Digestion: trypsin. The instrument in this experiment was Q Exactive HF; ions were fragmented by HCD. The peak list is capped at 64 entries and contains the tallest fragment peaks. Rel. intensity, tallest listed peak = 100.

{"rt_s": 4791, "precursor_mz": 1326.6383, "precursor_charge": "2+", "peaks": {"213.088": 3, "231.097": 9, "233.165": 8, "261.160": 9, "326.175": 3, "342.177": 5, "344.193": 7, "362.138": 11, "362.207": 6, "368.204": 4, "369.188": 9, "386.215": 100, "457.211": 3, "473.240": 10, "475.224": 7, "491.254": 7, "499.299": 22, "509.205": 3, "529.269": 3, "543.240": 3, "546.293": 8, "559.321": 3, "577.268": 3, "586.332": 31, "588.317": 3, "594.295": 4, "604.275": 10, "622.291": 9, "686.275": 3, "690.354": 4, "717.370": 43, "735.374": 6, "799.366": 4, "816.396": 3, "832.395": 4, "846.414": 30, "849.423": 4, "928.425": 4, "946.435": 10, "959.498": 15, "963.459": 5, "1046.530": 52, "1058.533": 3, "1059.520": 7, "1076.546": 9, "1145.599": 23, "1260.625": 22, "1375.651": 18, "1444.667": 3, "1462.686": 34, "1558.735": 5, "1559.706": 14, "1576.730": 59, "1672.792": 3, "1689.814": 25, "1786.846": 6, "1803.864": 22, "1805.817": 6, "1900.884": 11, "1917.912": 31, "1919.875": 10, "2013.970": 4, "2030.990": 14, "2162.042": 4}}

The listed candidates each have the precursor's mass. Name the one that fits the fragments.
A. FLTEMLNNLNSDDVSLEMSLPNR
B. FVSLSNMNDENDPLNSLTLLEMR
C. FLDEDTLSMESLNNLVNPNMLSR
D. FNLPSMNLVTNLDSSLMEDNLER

FLTEMLNNLNSDDVSLEMSLPNR, labeled A.

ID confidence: very high
Ion assignments:
386.22  y3
499.30  y4
586.33  y5
717.37  y6
846.41  y7
959.50  y8
1046.53  y9
1145.60  y10
1260.63  y11
1375.65  y12
1462.69  y13
1576.73  y14
1689.81  y15
1803.86  y16
1917.91  y17
2030.99  y18
261.16  b2
362.21  b3
491.25  b4
622.29  b5
735.37  b6
849.42  b7
963.46  b8
1076.55  b9
368.20  y3-H2O
369.19  y3-NH3
1444.67  y13-H2O
1559.71  y14-NH3
1672.79  y15-NH3
1900.88  y17-NH3
2013.97  y18-NH3
344.19  b3-H2O
473.24  b4-H2O
604.28  b5-H2O
832.40  b7-NH3
946.44  b8-NH3
1058.53  b9-H2O
1059.52  b9-NH3
233.17  a2
594.30  a5
213.09  int TE-H2O
231.10  int TE
342.18  int LNN
362.14  int TEM
475.22  int LTEM